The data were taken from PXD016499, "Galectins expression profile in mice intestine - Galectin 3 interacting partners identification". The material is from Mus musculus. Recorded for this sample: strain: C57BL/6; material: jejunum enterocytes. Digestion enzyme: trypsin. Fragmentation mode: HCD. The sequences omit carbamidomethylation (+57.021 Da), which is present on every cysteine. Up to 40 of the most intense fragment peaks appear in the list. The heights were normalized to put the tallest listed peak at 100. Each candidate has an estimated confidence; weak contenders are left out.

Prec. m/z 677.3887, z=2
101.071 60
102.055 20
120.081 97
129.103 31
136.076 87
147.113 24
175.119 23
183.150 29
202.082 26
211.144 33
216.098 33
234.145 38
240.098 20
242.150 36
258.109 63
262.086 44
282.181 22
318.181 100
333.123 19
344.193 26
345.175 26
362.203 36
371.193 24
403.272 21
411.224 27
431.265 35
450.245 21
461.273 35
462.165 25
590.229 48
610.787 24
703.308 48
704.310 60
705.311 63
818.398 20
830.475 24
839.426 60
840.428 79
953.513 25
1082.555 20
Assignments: 175.12 is y1 +R, 830.48 is y8, 211.14 is b2 +[Delta:H(2)C(2)]-LA, 282.18 is b3 +A, 411.22 is b4 +E, 183.15 is a2, 102.06 is immonium E
Top hit: [Delta:H(2)C(2)]-LAAELTALGALER - weak
Precursor neutral mass: 1352.763 Da